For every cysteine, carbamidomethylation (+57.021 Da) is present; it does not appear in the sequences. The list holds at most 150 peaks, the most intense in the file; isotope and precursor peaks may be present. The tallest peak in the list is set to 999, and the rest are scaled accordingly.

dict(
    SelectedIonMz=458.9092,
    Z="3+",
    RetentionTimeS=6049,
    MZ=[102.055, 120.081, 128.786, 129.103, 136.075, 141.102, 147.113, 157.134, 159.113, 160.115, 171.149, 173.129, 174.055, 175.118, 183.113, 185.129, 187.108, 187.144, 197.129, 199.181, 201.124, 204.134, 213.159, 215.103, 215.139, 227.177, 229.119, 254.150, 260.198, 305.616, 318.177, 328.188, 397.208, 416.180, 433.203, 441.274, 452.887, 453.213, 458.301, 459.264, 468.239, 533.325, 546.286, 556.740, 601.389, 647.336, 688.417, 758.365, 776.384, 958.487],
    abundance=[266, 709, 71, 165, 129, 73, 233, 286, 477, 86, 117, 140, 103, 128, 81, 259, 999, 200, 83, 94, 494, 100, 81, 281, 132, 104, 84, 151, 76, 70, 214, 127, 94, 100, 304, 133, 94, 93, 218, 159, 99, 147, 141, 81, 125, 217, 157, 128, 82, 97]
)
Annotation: 147.113 is y1 +K, 204.134 is y2 +G, 318.177 is y3 +N, 433.203 is y4 +D, 546.286 is y5 +L, 647.336 is y6 +T, 776.384 is y7 +E, 215.103 is b2 +DV, 328.188 is b3 +I, 129.103 is y1-H2O, 416.180 is y4-NH3, 758.365 is y7-H2O, 958.487 is y9-H2O, 187.108 is a2, 102.055 is Imm-E
Putative IDs:
#1 DVIASIETLDNGK [almost certain, 99%]
Modified residues: none
Formula: C58H99N15O23
Calculated mass: 1373.7038 Da
Precursor error: +1.4 ppm
Cleavages seen: 9 of 12

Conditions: The proteins were cleaved with trypsin. Fragmentation | HCD.